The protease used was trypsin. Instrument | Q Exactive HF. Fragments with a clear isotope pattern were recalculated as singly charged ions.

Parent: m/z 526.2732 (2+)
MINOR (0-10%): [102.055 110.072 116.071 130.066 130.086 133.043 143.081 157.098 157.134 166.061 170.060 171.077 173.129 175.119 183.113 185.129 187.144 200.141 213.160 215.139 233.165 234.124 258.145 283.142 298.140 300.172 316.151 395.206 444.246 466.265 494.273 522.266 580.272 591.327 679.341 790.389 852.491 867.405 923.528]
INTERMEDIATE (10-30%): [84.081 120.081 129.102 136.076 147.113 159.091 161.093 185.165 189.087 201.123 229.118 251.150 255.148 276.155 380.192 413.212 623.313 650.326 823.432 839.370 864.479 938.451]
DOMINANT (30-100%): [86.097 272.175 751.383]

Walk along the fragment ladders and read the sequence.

Precursor at m/z 526.2732 and 2+, hence neutral mass 1050.532 Da.

y ions: C-terminus first, starting mass water plus a proton (19.018):
y1 175.119: +156.101 = R
y3 395.206: +220.087 = possibly G + Y
y4 494.273: +99.067 = V
y5 623.313: +129.040 = E
y7 823.432: +200.119 = possibly L/I + S, or T + V
y8 938.451: +115.019 = D
Taking the last y ion from MH+ leaves 113.09 = L/I

With a proton (1.007) as the starting point, the b ladder from the N-terminus reads:
b2 229.118: +228.111 = possibly D + L/I, or E + V, or M + P
b3 316.151: +87.033 = S

From b 316.151, y 623.313 and the neutral mass: 113.08 = L/I

Reading, N- to C-terminus: LDSLEV[220.087 Da]R (unresolved stretches are given as masses). L is written for L/I.

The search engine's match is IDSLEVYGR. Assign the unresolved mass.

220.087: YG, 220.085 by calculation
The peptide's calculated mass is 1050.535 Da.

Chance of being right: 99%
Annotation:
- 86.097: imm. L/I
- 102.055: imm. E
- 136.076: imm. Y
- 175.119: y_1
- 201.123: a_2
- 229.118: b_2
- 298.140: b_3-H2O
- 316.151: b_3
- 395.206: y_3
- 494.273: y_4
- 623.313: y_5
- 823.432: y_7
- 938.451: y_8